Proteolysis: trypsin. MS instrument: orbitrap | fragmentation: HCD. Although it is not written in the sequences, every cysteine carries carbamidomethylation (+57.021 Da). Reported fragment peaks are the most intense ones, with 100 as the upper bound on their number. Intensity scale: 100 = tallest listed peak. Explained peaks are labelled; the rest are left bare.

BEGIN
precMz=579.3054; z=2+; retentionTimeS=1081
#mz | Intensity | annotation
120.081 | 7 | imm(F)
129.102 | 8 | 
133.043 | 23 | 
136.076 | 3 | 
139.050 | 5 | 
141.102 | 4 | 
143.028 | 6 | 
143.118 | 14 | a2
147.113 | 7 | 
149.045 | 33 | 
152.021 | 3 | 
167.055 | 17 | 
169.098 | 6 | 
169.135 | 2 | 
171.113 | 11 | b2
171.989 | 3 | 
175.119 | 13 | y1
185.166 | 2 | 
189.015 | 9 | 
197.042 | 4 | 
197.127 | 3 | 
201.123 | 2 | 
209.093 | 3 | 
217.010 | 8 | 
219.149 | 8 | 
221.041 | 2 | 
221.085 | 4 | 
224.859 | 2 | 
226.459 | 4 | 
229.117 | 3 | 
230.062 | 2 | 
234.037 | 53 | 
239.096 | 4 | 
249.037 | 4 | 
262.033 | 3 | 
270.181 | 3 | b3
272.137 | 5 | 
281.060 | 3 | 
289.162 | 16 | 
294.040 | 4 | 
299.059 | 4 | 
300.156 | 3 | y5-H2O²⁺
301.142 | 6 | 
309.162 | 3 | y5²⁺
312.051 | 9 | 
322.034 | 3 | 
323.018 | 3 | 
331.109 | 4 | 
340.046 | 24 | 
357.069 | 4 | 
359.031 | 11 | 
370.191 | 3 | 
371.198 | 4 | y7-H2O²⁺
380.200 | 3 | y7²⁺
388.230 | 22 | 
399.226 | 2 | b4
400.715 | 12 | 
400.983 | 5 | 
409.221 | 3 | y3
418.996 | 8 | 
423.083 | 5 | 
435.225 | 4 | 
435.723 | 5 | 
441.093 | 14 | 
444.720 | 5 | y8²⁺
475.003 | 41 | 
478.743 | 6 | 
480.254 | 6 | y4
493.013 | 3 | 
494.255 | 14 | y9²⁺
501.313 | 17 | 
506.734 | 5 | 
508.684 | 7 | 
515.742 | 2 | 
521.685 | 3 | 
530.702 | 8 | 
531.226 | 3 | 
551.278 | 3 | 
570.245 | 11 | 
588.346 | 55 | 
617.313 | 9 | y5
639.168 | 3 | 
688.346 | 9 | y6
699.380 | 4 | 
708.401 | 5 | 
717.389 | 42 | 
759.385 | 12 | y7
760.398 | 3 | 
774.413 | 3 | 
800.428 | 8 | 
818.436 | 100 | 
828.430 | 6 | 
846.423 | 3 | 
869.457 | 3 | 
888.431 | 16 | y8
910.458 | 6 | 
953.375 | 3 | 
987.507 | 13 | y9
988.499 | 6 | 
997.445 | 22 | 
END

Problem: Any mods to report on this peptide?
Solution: No, none.

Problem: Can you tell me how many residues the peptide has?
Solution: The peptide is 11 residues long.

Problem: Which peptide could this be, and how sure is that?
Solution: AVVEAAHAFSR
Match probability: 0.99